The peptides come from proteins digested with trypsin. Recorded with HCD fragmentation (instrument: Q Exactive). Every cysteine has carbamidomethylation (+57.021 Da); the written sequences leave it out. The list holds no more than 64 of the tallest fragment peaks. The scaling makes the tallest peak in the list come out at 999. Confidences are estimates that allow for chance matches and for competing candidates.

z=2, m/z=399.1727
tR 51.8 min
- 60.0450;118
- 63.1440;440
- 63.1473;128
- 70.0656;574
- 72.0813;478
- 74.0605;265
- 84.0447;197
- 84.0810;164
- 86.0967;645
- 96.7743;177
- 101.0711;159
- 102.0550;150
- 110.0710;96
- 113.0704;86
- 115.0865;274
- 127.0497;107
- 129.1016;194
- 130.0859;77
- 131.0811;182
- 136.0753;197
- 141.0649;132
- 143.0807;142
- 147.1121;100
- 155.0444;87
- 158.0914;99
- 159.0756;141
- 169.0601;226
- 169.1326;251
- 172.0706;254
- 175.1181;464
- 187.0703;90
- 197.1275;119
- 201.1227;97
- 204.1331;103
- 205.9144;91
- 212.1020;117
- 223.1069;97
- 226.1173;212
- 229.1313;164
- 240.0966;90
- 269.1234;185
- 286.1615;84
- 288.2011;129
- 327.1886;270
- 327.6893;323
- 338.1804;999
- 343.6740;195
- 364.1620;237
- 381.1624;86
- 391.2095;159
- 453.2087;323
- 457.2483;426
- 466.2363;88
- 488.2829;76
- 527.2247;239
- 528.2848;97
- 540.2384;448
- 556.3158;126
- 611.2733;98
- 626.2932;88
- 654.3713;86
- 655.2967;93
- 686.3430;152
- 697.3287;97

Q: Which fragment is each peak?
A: 175.1181: y1, 338.1804: y2, 453.2087: y3, 540.2384: y4, 611.2733: y5, 187.0703: b2, 158.0914: y1-NH3, 169.0601: b2-H2O, 240.0966: b3-H2O, 102.0550: a1, 159.0756: a2, 60.0450: immonium S, 84.0447: immonium E-H2O, 136.0753: immonium Y

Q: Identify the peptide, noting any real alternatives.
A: EGASDYR
Assignment confidence: 99%
Alternative assignments: none found

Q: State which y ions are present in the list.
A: y1, y2, y3, y4 and y5.

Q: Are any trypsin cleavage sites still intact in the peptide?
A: No.

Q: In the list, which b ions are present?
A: b2.